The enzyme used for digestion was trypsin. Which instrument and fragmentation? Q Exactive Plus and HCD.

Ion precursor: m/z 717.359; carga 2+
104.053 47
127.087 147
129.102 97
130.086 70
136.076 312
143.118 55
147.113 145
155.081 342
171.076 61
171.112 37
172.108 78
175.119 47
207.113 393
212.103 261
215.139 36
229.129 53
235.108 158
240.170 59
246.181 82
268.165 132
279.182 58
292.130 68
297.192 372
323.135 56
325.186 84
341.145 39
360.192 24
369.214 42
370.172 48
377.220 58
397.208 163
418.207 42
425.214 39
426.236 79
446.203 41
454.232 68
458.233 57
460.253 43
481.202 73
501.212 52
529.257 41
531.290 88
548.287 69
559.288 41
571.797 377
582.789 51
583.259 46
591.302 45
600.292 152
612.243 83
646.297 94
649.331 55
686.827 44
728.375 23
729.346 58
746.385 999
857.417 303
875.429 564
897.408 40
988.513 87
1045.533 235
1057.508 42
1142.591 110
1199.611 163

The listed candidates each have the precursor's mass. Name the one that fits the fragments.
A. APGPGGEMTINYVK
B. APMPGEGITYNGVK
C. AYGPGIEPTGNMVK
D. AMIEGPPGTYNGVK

C
Looking at matched b and y ions, we get 2 for A, 4 for B, 16 for C and 2 for D.

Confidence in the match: 0.99
Matched peaks: 147.113 y1; 246.181 y2; 377.220 y3; 548.287 y5; 649.331 y6; 746.385 y7; 875.429 y8; 988.513 y9; 1045.533 y10; 1142.591 y11; 571.797 y11^2; 1199.611 y12; 235.108 b2; 292.130 b3; 446.203 b5; 559.288 b6; 129.102 y1-H2O; 130.086 y1-NH3; 360.192 y3-NH3; 728.375 y7-H2O; 857.417 y8-H2O; 591.302 y12-H2O^2; 207.113 a2; 418.207 a5; 531.290 a6; 127.087 int(GP-CO); 143.118 int(GI-CO); 155.081 int(GP); 171.112 int(GI); 212.103 int(GPG); 268.165 int(PGI); 325.186 int(GPGI); 370.172 int(PTGN); 397.208 int(PGIE); 501.212 int(PTGNM); 104.053 imm M; 136.076 imm Y